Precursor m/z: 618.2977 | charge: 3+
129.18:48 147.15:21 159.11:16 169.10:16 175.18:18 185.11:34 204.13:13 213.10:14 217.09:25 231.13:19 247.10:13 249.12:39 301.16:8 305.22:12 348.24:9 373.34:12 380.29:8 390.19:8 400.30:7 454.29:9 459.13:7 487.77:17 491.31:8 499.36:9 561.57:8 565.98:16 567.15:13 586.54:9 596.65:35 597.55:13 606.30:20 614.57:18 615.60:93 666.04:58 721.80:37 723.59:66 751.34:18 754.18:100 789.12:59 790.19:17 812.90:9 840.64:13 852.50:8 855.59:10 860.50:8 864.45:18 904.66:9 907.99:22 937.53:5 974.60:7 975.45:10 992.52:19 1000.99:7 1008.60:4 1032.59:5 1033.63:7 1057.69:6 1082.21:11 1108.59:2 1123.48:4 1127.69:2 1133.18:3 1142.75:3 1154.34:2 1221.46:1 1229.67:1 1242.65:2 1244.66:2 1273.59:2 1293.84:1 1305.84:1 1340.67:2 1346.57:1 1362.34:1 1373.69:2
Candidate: EFMDTPGERSPSTLTGK
Match probability: 0.99
Mass error: +2.2 ppm
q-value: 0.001
Organism: Mus musculus
Marked peaks:
y1: 147.15
y2: 204.13
y3: 305.22
y6: 606.30
y12: 1229.67
y12 2+: 615.60
y13 2+: 666.04
y14 2+: 723.59
y15 2+: 789.12
b8 2+: 454.29
y1-H2O: 129.18
y4-H2O: 400.30
b3-H2O: 390.19
a2: 249.12

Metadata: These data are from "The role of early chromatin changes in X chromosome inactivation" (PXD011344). Derived from Mus musculus. Recorded for this sample: strain: TX1072 female embryonic stem cell line or derived clone; material: embryonic stem cell nuclear extract; extract: anti-FLAG immunoprecipitation, on-bead digest. Digestion: trypsin. Fragmentation by HCD; spectra measured on Orbitrap Fusion. The fragment scans are low resolution (about ±0.5 m/z).